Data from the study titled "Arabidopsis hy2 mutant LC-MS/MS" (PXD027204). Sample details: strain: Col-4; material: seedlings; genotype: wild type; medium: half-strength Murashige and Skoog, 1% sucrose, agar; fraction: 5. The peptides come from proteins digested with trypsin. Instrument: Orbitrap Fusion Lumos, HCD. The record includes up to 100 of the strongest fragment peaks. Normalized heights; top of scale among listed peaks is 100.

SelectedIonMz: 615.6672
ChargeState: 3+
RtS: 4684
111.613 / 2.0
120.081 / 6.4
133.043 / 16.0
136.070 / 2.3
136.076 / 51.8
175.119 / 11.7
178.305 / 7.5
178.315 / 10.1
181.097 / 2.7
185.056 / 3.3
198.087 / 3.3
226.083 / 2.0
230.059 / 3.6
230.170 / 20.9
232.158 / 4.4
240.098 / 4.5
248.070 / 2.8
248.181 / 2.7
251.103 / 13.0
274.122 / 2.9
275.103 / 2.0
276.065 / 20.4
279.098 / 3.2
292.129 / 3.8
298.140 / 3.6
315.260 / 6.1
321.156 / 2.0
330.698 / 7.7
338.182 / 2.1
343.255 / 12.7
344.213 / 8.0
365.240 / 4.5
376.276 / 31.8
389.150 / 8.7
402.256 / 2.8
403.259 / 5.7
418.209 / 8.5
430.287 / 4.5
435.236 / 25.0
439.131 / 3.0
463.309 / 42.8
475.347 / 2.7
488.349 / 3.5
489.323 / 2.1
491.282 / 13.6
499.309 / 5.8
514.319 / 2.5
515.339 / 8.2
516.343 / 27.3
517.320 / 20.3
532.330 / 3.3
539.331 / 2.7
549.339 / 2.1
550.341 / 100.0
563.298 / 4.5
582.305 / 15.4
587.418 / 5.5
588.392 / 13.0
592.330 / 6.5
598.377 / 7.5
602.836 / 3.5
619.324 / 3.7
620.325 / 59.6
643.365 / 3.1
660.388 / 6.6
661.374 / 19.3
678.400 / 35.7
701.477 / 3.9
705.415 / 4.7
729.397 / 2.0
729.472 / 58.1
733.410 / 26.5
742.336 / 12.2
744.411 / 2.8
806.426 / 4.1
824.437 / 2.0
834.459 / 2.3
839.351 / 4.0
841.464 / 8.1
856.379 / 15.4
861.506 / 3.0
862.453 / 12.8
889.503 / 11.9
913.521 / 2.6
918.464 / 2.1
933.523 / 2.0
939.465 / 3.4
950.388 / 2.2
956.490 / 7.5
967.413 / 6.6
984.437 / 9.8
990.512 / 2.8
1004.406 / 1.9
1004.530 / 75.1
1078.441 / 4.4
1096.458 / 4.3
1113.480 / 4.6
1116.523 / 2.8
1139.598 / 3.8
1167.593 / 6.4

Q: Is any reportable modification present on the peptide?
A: Yes (a TMT 6/10/11-plex tag on the N-terminus, carbamidomethylation on C6 and a TMT 6/10/11-plex tag on K12).

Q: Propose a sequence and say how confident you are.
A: [+229.1629]-ISSVLC[+57.0215]DYQSSK[+229.1629] (99%)

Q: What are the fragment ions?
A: 133.043 (C(cam) immonium), 136.076 (Y immonium), 230.170 (intact tag), 232.158 (y2++), 248.070 (internal C[+57.0215]D-CO), 251.103 (internal DY-CO), 274.122 (internal LC[+57.0215]), 276.065 (internal C[+57.0215]D), 279.098 (internal DY), 292.129 (internal YQ), 315.260 (a1), 330.698 (y4-H2O++), 343.255 (b1), 376.276 (y1), 389.150 (internal LC[+57.0215]D), 430.287 (b2), 439.131 (internal C[+57.0215]DY), 463.309 (y2), 489.323 (a3), 499.309 (b3-H2O), 517.320 (b3), 532.330 (y3-H2O), 550.341 (y3), 598.377 (b4-H2O), 660.388 (y4-H2O), 661.374 (y4-NH3), 678.400 (y4), 701.477 (a5), 729.472 (b5), 824.437 (y5-NH3), 841.464 (y5), 861.506 (a6), 889.503 (b6), 939.465 (y6-NH3), 956.490 (y6), 1004.530 (b7), 1116.523 (y7), 1139.598 (a8), 1167.593 (b8)
Probable second peptide in the scan: [+229.1629]-NFEIEQNC[+57.0215]FPYR (3+, m/z 615.97): 175.119 (y1), 338.182 (y2), 435.236 (y3), 491.282 (b2), 582.305 (y4), 620.325 (b3), 733.410 (b4), 742.336 (y5), 856.379 (y6), 862.453 (b5), 984.437 (y7), 990.512 (b6), 1113.480 (y8)